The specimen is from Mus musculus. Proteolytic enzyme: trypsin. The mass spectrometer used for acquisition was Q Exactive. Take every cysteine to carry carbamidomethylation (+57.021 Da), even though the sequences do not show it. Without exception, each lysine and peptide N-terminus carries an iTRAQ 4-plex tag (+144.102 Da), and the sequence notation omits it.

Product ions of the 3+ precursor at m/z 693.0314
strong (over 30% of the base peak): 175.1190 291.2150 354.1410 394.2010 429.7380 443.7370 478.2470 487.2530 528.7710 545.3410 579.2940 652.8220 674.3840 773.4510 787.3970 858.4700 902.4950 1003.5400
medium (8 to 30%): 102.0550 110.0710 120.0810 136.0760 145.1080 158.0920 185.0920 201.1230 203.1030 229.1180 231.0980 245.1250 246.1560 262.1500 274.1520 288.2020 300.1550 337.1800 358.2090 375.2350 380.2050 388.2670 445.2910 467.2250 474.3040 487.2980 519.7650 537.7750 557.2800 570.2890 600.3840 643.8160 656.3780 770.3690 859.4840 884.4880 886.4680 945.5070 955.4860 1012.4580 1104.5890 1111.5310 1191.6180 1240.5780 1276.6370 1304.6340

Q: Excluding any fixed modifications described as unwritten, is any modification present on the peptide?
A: No modifications to list.

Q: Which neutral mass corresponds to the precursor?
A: Mass (neutral) 2076.072 Da, computed as (m/z − 1.00728) × 3.

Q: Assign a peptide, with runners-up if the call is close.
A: WRGENVSTTEVEAVLSR (0.99)

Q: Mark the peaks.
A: immonium E = 102.0550, intact tag = 145.1080, y1-NH3 = 158.0920, y1 = 175.1190, internal-TT-H2O = 185.0920, internal-LS = 201.1230, internal-TT = 203.1030, internal-EV = 229.1180, internal-TE = 231.0980, y2-NH3 = 245.1250, y2 = 262.1500, internal-VEA = 300.1550, b4 2+ = 337.1800, y3-NH3 = 358.2090, y3 = 375.2350, b5 2+ = 394.2010, b6 2+ = 443.7370, y4 = 474.3040, b7-H2O 2+ = 478.2470, b7 2+ = 487.2530, b8-H2O 2+ = 528.7710, b8 2+ = 537.7750, y5 = 545.3410, b9-H2O 2+ = 579.2940, b10-H2O 2+ = 643.8160, b10 2+ = 652.8220, y6-H2O = 656.3780, y6 = 674.3840, b5-NH3 = 770.3690, y7 = 773.4510, b5 = 787.3970, a6 = 858.4700, y8-H2O = 884.4880, b6 = 886.4680, y8 = 902.4950, b7-H2O = 955.4860, y9 = 1003.5400, y10 = 1104.5890, y11 = 1191.6180, a10 = 1276.6370, b10 = 1304.6340

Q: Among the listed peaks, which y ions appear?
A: y1, y2, y3, y4, y5, y6, y7, y8, y9, y10 and y11.

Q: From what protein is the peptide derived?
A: Long-chain fatty acid transport protein 1 (Slc27a1, Q60714), residues 514 to 530.